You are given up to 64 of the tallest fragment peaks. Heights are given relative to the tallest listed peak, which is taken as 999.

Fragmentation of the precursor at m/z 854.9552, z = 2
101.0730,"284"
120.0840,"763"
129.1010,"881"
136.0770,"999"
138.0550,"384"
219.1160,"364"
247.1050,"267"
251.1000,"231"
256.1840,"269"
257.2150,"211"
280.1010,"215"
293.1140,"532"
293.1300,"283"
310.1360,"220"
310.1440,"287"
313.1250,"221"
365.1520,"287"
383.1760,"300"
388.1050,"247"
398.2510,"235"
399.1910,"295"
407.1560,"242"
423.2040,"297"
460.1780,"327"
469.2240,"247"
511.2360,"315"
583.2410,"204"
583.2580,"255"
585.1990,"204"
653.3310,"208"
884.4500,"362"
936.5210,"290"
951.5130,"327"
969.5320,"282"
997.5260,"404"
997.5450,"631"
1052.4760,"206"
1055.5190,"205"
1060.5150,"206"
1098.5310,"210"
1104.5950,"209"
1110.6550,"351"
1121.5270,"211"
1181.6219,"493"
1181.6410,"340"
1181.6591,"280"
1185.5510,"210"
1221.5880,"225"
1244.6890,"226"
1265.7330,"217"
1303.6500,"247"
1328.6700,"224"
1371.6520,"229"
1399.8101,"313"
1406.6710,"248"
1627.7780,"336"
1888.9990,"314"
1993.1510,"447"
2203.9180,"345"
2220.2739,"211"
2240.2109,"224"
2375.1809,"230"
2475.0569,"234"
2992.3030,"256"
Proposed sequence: KDVLDQAGGLIAFAQY (fairly confident, 90%)
Modified residues: none
Elemental formula: C78H121N19O24
Precursor mass error: +7.4 ppm
Share of listed intensity explained: 24%
Bonds covered: 6 of 15
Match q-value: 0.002
From protein: Ceramide glucosyltransferase (UGCG, Q16739)
Residues whose order the peaks leave open: K1-G9, Q15-Y16
Explained peaks: Imm-Y (136.0770), y2-NH3+ (293.1140), b10+ (997.5260), b9+ (884.4500), b11+ (1110.6550), y4-NH3+ (511.2360), b14+ (1399.8101), Imm-Q (101.0730), a10+ (969.5320), b12+ (1181.6591), b13+ (1328.6700), y2+ (310.1360), y11-NH3+ (1121.5270)

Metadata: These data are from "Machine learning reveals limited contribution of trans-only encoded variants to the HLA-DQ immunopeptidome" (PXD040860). Sample species: Homo sapiens. The sample: run type: fraction series; strain: IHW09090; material: HLA-homozygous B lymphoblastoid cells; medium: RPMI with 15% fetal bovine serum and sodium pyruvate; extract: HLA-DQ-bound peptides (SPVL3 antibody affinity eluate); fraction: RP-HPLC fraction 25. Protease: none. The mass spectrometer used for acquisition was TripleTOF 5600.